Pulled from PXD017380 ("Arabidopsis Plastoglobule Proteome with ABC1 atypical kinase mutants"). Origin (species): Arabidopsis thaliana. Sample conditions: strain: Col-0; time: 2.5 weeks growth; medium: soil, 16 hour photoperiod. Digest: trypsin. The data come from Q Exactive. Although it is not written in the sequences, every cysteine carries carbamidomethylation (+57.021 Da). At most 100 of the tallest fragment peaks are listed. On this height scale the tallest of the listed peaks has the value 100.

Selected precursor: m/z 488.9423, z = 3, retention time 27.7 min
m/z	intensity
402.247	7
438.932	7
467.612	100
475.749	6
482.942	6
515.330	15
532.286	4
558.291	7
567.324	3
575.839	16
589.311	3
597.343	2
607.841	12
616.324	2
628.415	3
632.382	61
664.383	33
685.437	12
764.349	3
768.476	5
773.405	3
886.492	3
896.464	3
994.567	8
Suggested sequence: HLRPEM(+15.99)GLLNIR (confidence 99%)
PTMs: oxidation on M6
Mass error: +1.3 ppm
Bond coverage: 7 of 11
Measured neutral mass: 1463.805 Da
Fragment matches: 467.612 [precursor-CH4SO 3+] | 632.382 [y11-CH4SO 2+] | 664.383 [y11 2+] | 575.839 [y10-CH4SO 2+] | 515.330 [y4] | 685.437 [y6] | 607.841 [y10 2+] | 994.567 [y9-CH4SO] | 402.247 [y3] | 475.749 [b8 2+] | 482.942 [precursor-H2O 3+] | 768.476 [y7-CH4SO] | 532.286 [b9 2+] | 589.311 [b10 2+] | 773.405 [b7-CH4SO] | 886.492 [b8-CH4SO] | 628.415 [y5] | 616.324 [b5-NH3]